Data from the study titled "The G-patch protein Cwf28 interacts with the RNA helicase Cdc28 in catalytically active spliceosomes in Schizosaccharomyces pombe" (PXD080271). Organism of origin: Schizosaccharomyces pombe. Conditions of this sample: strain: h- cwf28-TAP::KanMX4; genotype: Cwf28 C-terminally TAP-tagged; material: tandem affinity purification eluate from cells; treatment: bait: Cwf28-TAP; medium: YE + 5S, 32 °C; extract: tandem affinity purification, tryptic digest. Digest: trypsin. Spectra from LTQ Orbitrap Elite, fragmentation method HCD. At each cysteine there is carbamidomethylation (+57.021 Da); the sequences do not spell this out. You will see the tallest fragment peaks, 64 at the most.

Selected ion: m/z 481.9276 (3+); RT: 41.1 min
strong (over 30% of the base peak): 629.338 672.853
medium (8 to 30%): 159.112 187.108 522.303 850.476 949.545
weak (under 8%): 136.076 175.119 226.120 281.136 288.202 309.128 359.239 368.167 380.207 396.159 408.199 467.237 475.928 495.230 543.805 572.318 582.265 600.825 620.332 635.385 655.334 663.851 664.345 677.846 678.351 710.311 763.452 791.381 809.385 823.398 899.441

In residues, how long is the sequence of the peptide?
14 residues.

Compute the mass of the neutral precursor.
From (m/z − 1.00728) × 3 we get 1442.761 Da.

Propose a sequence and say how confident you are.
* VSGGGHVSQIYAIR (high, 99%)

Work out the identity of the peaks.
- 175.119: y1
- 288.202: y2
- 359.239: y3
- 522.303: y4
- 635.385: y5
- 763.452: y6
- 850.476: y7
- 949.545: y8
- 543.805: y9++
- 572.318: y10++
- 600.825: y11++
- 629.338: y12++
- 672.853: y13++
- 187.108: b2
- 495.230: b6
- 809.385: b9
- 620.332: y12-H2O++
- 663.851: y13-H2O++
- 664.345: y13-NH3++
- 226.120: b3-H2O
- 791.381: b9-H2O
- 159.112: a2
- 467.237: a6
- 475.928: prec-H2O+++
- 309.128: internal-GGGH
- 136.076: imm(Y)